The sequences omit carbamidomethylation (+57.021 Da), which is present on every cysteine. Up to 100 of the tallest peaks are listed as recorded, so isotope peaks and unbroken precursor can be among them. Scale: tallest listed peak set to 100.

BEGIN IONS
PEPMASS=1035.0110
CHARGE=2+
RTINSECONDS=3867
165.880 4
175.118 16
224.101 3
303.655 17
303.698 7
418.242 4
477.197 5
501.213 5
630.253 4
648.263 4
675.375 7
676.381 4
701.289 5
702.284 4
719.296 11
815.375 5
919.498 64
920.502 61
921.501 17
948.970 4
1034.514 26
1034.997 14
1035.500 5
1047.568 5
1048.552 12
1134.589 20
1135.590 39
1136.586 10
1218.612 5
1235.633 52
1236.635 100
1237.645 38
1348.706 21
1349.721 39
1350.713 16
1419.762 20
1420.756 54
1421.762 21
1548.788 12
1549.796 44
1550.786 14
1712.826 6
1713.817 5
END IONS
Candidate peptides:
* LEDAYELGNKEQIDLYR (prob. 60%)
What each peak is: y1 = 175.12, y8-NH3 = 1047.57, y10-NH3 = 1218.61, y10 = 1235.63, y11 = 1348.71

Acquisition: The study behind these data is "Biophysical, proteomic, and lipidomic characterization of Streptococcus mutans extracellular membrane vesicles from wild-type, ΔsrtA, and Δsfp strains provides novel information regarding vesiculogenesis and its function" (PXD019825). Species: Streptococcus mutans serotype C. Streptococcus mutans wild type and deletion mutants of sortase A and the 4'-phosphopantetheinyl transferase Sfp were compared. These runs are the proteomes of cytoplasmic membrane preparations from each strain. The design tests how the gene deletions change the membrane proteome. The protease used was trypsin. The spectra were recorded on Q Exactive HF.